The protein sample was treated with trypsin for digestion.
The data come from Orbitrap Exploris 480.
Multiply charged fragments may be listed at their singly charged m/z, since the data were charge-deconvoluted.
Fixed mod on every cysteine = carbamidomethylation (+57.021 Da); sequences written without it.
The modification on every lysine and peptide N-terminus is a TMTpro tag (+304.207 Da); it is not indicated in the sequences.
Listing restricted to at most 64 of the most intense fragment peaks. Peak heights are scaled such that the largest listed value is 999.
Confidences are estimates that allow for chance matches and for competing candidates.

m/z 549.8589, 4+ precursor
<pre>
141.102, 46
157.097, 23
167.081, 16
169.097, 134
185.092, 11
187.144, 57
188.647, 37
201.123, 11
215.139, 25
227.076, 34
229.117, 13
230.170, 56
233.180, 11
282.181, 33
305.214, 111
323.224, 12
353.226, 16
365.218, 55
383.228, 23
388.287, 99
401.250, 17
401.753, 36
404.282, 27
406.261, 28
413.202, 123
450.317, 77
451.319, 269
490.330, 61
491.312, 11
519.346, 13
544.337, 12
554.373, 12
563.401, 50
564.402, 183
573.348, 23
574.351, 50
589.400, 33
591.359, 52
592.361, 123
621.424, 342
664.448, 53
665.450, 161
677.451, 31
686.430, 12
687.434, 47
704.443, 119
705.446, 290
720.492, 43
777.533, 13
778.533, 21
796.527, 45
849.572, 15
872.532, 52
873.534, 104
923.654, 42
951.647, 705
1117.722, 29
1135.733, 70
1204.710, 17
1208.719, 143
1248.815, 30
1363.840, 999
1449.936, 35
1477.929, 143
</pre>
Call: TIKPSLDLVGKI
Confidence: medium, 80%
Also possible: TLKPSLDLVGKI [very low, 15%]
Observed mass: 2195.406 Da
Peak annotations, assuming the first:
| m/z | ion |
|---|---|
| 1363.840 | b7 |
| 951.647 | b3 |
| 621.424 | y3 |
| 564.402 | y2 |
| 413.202 | internal PSLD |
| 305.214 | tag ion |
| 1135.733 | b5 |
| 490.330 | internal GK |
| 720.492 | y4 |
| 923.654 | a3 |
| 589.400 | internal VGK |
| 1248.815 | b6 |
| 1117.722 | b5-18 |
| 406.261 | b1 |
| 157.097 | internal VG |
| 167.081 | internal PS-18 |
| 519.346 | b2 |
| 229.117 | internal LD |
| 201.123 | internal SL |
| 185.092 | internal PS |